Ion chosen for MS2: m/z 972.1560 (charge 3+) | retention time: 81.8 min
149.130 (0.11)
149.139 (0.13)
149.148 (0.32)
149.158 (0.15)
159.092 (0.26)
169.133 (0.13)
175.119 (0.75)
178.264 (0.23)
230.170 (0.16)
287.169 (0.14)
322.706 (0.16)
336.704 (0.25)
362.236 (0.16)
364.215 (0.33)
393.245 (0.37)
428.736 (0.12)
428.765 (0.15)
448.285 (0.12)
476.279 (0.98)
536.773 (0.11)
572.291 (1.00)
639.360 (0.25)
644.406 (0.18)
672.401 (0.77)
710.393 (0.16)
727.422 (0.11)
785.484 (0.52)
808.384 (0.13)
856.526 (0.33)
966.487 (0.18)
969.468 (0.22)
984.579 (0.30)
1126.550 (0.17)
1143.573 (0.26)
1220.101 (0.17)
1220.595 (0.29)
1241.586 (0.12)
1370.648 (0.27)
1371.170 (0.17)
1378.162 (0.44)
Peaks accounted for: 159.092 [W immonium]; 175.119 [y1]; 362.236 [b1]; 364.215 [y6++]; 428.736 [y7++]; 448.285 [a2]; 476.279 [b2]; 536.773 [y9++]; 572.291 [y10++]; 639.360 [y5-NH3]; 644.406 [a4]; 672.401 [b4]; 710.393 [y6-NH3]; 727.422 [y6]; 785.484 [b5]; 808.384 [y14++]; 856.526 [b6]; 966.487 [prec-NH3+++]; 984.579 [b7]; 1126.550 [y10-NH3]; 1143.573 [y10]; 1220.101 [y21++]; 1220.595 [y21++ isotope]; 1241.586 [y11-NH3]
Peptide call: (tmtpro)-GNPVIAQWEEVEDASEEAPLRDR - 0.99
Formula: C119[13C]7H197N33[15N]2O44
Monoisotopic mass: 2913.4429 Da
Precursor mass error: +1.1 ppm
Explained intensity: 70%
Cleavages seen: 12 of 22

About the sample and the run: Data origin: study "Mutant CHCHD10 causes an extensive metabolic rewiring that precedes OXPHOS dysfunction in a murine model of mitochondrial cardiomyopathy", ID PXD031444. Biological source: Mus musculus. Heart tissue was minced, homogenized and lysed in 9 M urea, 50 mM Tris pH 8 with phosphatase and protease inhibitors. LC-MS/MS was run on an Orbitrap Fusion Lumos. The sample: material: heart. The sample was digested using trypsin. Measured on Orbitrap Fusion Lumos (HCD).